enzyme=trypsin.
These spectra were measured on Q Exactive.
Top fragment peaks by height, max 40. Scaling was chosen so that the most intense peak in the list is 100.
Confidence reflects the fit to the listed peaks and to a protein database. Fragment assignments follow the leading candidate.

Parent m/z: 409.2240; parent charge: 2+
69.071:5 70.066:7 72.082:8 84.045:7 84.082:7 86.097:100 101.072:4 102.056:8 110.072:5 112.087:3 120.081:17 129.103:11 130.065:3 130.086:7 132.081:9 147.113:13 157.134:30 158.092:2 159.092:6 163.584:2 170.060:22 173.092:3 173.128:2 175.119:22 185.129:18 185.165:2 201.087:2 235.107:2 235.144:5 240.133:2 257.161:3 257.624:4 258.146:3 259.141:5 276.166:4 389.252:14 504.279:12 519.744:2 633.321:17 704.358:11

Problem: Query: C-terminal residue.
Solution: It is arginine (R).

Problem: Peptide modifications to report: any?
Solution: No, there is none to report.

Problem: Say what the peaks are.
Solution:
175.119  y(1) +R
276.166  y(2) +T
389.252  y(3) +I
504.279  y(4) +D
633.321  y(5) +E
704.358  y(6) +A
185.129  b(2) +IA
158.092  y(1)-NH3
259.141  y(2)-NH3
157.134  a(2)
173.092  int(AE-CO)
201.087  int(AE)
84.045  Imm-E-H2O
86.097  Imm-L/I
102.056  Imm-E
112.087  Imm-R-NH3

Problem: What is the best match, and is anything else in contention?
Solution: IAEDITR
Match probability: 99%